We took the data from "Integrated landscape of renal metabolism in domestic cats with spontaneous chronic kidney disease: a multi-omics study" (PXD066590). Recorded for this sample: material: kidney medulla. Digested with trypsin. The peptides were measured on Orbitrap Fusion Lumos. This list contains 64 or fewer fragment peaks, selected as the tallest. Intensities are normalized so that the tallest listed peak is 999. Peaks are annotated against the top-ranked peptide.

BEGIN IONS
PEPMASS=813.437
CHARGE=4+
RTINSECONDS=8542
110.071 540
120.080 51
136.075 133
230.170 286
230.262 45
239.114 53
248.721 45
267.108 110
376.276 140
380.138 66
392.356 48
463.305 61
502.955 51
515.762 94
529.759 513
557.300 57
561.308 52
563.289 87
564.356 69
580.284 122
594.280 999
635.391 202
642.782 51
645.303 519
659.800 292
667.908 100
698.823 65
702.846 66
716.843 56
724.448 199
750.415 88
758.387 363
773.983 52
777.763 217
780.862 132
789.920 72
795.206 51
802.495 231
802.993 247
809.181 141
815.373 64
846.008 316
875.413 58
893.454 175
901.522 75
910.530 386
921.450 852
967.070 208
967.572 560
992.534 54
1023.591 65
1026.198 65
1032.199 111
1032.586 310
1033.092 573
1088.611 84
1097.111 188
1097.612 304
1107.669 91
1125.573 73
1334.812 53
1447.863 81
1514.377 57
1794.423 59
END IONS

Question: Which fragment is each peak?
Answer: 110.071 = H immonium, 136.075 = Y immonium, 230.170 = whole tag, 239.114 = internal HE-CO, 267.108 = internal HE, 376.276 = y1, 463.305 = y2, 529.759 = b7^2+, 564.356 = y3, 594.280 = b8^2+, 635.391 = y4, 645.303 = b4, 659.800 = b9^2+, 667.908 = y8^2+, 724.448 = y9^2+, 750.415 = y5, 758.387 = b5, 773.983 = y10^2+, 780.862 = b11^2+, 802.495 = y11^2+, 802.993 = y11^2+ M+1, 809.181 = prec-NH3^4+, 815.373 = b12-H2O^2+, 846.008 = y12^2+, 893.454 = a6, 901.522 = y13-H2O^2+, 910.530 = y13^2+, 921.450 = b6, 967.070 = y14^2+, 1023.591 = y15-H2O^2+, 1032.586 = y15^2+, 1033.092 = y15^2+ M+1, 1097.111 = y16^2+, 1097.612 = y16^2+ M+1, 1107.669 = y6, 1334.812 = y8

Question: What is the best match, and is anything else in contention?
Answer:
- [+229.1629]-EGNDLYHEMIESGVINLK[+229.1629]DATSK[+229.1629]	99%